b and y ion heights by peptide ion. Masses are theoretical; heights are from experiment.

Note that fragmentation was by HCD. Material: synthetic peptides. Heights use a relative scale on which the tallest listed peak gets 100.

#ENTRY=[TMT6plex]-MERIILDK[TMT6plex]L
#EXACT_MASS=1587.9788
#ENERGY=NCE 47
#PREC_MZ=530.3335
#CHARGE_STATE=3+
Mass Abundance annotation
489.360 100 y2
550.820 77 b7++
323.681 75 b3++
361.211 52 b1
490.253 52 b2
717.471 52 y4
830.555 17 y5
436.765 14 b5++
380.223 11 b4++
493.307 11 b6++
1100.634 10 b7
646.354 8 b3
872.523 7 b5
472.323 6 y6++
132.102 4 y1
359.239 3 y4++
550.374 3 y7++
759.438 3 b4
$$$$

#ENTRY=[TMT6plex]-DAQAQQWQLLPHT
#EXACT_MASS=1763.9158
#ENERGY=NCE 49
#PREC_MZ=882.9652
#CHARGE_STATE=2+
Mass Abundance annotation
544.293 100 b3
345.197 61 b1
416.234 51 b2
615.330 47 b4
257.124 42 y2
743.389 35 b5
871.447 18 b6
354.177 7 y3
1057.526 2 b7
$$$$

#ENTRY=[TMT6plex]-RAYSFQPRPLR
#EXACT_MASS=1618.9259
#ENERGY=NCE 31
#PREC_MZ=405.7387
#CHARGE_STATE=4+
Mass Abundance annotation
500.788 100 y8++
385.256 91 y3
491.769 64 b6++
427.740 56 b5++
175.119 55 y1
457.272 42 y7++
354.206 30 b4++
582.320 25 y9++
412.566 24 b8+++
319.708 23 y5++
482.612 23 b10+++
193.639 22 b1++
617.838 18 y10++
540.295 17 b7++
383.738 16 y6++
618.346 14 b8++
193.132 9 y3++
444.917 8 b9+++
229.158 6 b2++
854.472 6 b5
310.690 4 b3++
638.410 4 y5
707.404 4 b4
982.531 3 b6
271.182 2 y4++
666.872 1 b9++
723.414 1 b10++
$$$$

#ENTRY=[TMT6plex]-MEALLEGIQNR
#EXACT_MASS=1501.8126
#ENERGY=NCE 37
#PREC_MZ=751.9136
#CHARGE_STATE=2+
Mass Abundance annotation
674.374 100 b4
587.326 87 y5
973.523 77 b7
490.253 63 b2
561.290 60 b3
787.459 53 b5
916.501 50 b6
1013.574 50 y9
175.119 47 y1
1142.616 47 y10
361.211 43 b1
829.453 33 y7
942.537 27 y8
716.369 23 y6
1086.607 20 b8
289.162 10 y2
417.220 10 y3
530.305 7 y4
1214.665 7 b9
$$$$

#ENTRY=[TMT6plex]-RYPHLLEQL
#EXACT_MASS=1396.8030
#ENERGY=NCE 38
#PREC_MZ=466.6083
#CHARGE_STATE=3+
Mass Abundance annotation
392.227 100 b4++
448.769 76 b5++
505.311 40 b6++
569.832 37 b7++
132.102 17 y1
783.446 9 b4
633.861 6 b8++
386.271 4 b1
323.697 2 b3++
549.335 2 b2
646.387 2 b3
896.530 1 b5
$$$$

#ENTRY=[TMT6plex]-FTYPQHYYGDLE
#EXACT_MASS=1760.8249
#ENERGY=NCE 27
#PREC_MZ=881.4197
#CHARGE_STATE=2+
Mass Abundance annotation
751.351 100 b10++
502.264 42 b6++
583.795 42 b7++
866.461 41 b5
807.893 35 b11++
665.327 30 b8++
1003.520 26 b6
641.350 19 b3
1166.583 14 b7
693.838 12 b9++
896.378 10 y7
596.256 9 y5
759.320 8 y6
1121.490 8 y9
478.286 4 b2
377.239 3 b1
261.145 2 y2
738.402 2 b4
1284.553 2 y10
1385.601 2 y11
1501.695 1 b10
$$$$

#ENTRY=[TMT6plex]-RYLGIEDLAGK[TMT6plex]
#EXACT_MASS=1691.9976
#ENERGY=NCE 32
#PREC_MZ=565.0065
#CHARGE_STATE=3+
Mass Abundance annotation
538.801 100 b7++
504.334 39 y3
433.297 35 y2
595.343 26 b8++
617.418 26 y4
630.861 17 b9++
481.287 13 b6++
732.445 9 y5
1076.594 9 b7
$$$$

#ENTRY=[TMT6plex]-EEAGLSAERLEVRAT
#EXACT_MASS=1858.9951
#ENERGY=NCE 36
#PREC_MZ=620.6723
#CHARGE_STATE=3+
Mass Abundance annotation
616.314 100 b4
707.872 82 b11++
446.272 64 y4
729.398 39 b5
422.754 36 y7++
816.430 36 b6
688.399 32 y6
488.255 25 b2
575.315 25 y5
757.407 25 b12++
359.213 21 b1
686.881 21 y13++
120.066 18 y1
559.292 18 b3
751.402 18 y14++
566.309 14 y10++
643.351 11 b10++
887.467 11 b7
191.103 7 y2
347.204 7 y3
1016.510 7 b8
522.793 4 y9++
651.362 4 y12++
$$$$

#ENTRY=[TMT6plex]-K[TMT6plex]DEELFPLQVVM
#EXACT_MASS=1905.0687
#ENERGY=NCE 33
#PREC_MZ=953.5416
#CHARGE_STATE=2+
Mass Abundance annotation
779.948 100 b9++
610.850 95 b6++
715.918 50 b8++
1220.693 45 b6
829.482 34 b10++
659.376 30 b7++
1073.624 19 b5
702.455 13 b2
960.540 10 b4
879.016 7 b11++
249.127 5 y2
686.391 5 y6
1430.830 4 b8
150.058 3 y1
587.428 3 b1
831.498 3 b3
476.254 2 y4
1558.888 2 b9
833.459 1 y7
1317.745 1 b7
$$$$

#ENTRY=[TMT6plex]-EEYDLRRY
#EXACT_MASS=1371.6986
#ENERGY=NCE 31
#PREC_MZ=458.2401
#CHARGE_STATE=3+
Mass Abundance annotation
304.187 100 y4++
766.346 34 b4
488.255 8 b2
443.233 5 y6++
359.213 4 b1
361.701 2 y5++
651.319 2 b3
338.182 1 y2
507.754 1 y7++
$$$$